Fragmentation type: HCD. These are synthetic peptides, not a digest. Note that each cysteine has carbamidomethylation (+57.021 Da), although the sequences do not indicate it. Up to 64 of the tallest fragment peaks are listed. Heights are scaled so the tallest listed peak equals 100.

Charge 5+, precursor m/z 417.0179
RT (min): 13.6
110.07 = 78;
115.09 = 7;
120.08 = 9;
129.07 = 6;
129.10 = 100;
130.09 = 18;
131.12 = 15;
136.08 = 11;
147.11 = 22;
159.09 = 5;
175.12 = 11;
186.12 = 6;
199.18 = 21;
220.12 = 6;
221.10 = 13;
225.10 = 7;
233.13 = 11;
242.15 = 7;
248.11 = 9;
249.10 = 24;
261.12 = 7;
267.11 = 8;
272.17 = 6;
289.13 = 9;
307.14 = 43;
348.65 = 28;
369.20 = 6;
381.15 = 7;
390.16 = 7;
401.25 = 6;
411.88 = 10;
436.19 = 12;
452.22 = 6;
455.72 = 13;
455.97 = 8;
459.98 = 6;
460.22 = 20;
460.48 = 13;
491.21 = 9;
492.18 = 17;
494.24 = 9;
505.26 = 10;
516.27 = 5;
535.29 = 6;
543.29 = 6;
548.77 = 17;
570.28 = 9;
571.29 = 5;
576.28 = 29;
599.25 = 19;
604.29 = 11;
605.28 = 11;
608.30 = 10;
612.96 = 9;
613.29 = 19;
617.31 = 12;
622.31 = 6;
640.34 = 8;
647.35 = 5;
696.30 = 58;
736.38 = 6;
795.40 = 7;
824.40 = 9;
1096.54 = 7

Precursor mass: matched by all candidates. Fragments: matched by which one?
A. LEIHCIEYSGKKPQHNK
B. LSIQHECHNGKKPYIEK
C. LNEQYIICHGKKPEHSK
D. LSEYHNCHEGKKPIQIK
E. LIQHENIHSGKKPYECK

Chosen: E (LIQHENIHSGKKPYECK). Compare the matched b and y ions: 1 for A, 1 for B, 1 for C, 1 for D and 14 for E.

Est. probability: 99%
Annotation: immonium H (110.07) | y1-H2O (129.10) | y1-NH3 (130.09) | immonium Y (136.08) | y1 (147.11) | internal-GK (186.12) | a2 (199.18) | internal-HS (225.10) | internal-PY-CO (233.13) | internal-IQ (242.15) | internal-HE-H2O (249.10) | internal-PY (261.12) | internal-HE (267.11) | y2-H2O (289.13) | y2 (307.14) | y5 2+ (348.65) | internal-HEN (381.15) | internal-PYE (390.16) | internal-SGKK (401.25) | y10 3+ (411.88) | y3 (436.19) | internal-NIHS (452.22) | internal-HENI (494.24) | y8 2+ (505.26) | y9 2+ (548.77) | y14 3+ (576.28) | y4 (599.25) | y10-H2O 2+ (608.30) | y10 2+ (617.31) | y5 (696.30) | y13 2+ (795.40) | y6 (824.40) | y9 (1096.54)